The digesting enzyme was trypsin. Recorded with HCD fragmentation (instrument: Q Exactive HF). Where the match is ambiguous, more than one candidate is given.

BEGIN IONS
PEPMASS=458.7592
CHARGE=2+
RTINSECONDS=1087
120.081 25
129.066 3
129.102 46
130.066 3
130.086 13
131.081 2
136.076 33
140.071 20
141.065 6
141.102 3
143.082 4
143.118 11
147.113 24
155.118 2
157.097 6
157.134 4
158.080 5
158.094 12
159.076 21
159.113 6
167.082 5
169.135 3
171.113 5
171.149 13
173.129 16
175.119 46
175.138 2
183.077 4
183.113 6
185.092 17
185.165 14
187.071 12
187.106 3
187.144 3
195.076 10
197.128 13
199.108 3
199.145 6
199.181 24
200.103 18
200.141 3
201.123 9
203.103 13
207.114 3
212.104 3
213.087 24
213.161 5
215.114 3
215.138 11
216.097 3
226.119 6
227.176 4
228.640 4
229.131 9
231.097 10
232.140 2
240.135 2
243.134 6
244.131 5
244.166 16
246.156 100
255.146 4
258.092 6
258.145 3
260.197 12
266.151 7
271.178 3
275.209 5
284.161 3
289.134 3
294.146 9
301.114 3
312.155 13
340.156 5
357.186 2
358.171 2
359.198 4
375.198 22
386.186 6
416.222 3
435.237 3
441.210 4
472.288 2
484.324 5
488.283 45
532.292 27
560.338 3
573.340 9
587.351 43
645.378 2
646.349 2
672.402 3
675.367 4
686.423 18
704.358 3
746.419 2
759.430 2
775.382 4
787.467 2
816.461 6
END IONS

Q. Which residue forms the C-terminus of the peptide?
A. It is arginine (R).

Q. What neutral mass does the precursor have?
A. The neutral mass is 915.504 Da, from (m/z − 1.00728) × 2.

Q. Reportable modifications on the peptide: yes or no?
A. No modifications to list.

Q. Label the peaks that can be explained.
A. 175.119 is y1 +R, 246.156 is y2 +A, 375.198 is y3 +E, 488.283 is y4 +I, 587.351 is y5 +V, 686.423 is y6 +V, 787.467 is y7 +T, 231.097 is b2 +ET, 158.094 is y1-17, 229.131 is y2-17, 357.186 is y3-18, 358.171 is y3-17, 213.087 is b2-18, 312.155 is b3-18, 203.103 is a2

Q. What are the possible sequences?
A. ETVVIEAR
Assignment confidence: 99%

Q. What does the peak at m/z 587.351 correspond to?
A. The peak at m/z 587.351 comes from y5, that is, the last 5 residues (VIEAR), charge 1+.

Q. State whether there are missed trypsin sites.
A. Missed sites: 0.

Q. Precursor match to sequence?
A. Taking 458.7585 as the calculated m/z, the error equals +1.4 ppm.

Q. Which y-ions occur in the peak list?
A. y1, y2, y3, y4, y5, y6 and y7.